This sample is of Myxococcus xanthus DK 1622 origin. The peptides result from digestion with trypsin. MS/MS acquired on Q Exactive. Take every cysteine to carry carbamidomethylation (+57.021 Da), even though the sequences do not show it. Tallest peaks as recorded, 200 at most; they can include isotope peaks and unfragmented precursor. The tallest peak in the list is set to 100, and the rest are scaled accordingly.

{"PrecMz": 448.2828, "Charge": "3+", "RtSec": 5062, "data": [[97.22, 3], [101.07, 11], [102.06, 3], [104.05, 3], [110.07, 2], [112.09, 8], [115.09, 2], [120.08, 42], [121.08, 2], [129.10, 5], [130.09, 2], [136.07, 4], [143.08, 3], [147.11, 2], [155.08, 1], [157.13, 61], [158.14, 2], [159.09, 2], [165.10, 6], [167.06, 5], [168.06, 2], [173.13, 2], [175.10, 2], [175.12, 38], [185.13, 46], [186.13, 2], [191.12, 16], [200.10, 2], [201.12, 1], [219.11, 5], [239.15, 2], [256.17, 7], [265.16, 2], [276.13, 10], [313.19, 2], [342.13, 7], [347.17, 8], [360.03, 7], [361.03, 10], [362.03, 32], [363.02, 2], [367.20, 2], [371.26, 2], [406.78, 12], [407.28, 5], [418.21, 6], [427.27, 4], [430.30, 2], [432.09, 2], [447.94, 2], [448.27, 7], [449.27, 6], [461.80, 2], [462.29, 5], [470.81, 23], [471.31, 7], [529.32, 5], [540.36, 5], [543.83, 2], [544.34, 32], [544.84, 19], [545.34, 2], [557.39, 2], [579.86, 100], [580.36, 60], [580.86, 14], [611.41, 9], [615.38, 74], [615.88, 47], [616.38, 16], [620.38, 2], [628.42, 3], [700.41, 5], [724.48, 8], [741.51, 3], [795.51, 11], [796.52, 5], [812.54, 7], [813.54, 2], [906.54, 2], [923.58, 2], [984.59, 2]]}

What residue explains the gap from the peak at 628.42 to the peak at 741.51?
Delta = 113.09; match: leucine or isoleucine (L/I) (residue mass 113.08).

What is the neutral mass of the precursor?
Result 1341.827 Da; calc: (m/z − 1.00728) × 3.

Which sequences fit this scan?
LAAFQALALLRR [0.99]

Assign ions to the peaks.
- 175.12: y1
- 557.39: y4
- 628.42: y5
- 741.51: y6
- 371.26: y6^2
- 812.54: y7
- 406.78: y7^2
- 470.81: y8^2
- 544.34: y9^2
- 579.86: y10^2
- 615.38: y11^2
- 185.13: b2
- 256.17: b3
- 427.27: y3-NH3
- 540.36: y4-NH3
- 724.48: y6-NH3
- 795.51: y7-NH3
- 923.58: y8-NH3
- 462.29: y8-NH3^2
- 157.13: a2
- 115.09: internal-AA-CO
- 143.08: internal-AA
- 191.12: internal-AF-CO
- 200.10: internal-QA
- 219.11: internal-AF
- 276.13: internal-FQ
- 313.19: internal-QAL
- 347.17: internal-AFQ
- 418.21: internal-AAFQ
- 101.07: immonium Q
- 112.09: immonium R-NH3
- 120.08: immonium F
- 121.08: immonium F 13C
- 158.14: a2 13C
- 186.13: b2 13C
- 407.28: y7^2 13C
- 471.31: y8^2 13C
- 544.84: y9^2 13C
- 545.34: y9^2 13C2
- 580.36: y10^2 13C
- 580.86: y10^2 13C2
- 615.88: y11^2 13C
- 616.38: y11^2 13C2
- 796.52: y7-NH3 13C
- 813.54: y7 13C

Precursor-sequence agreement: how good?
Expected m/z 448.2821; deviation +1.5 ppm.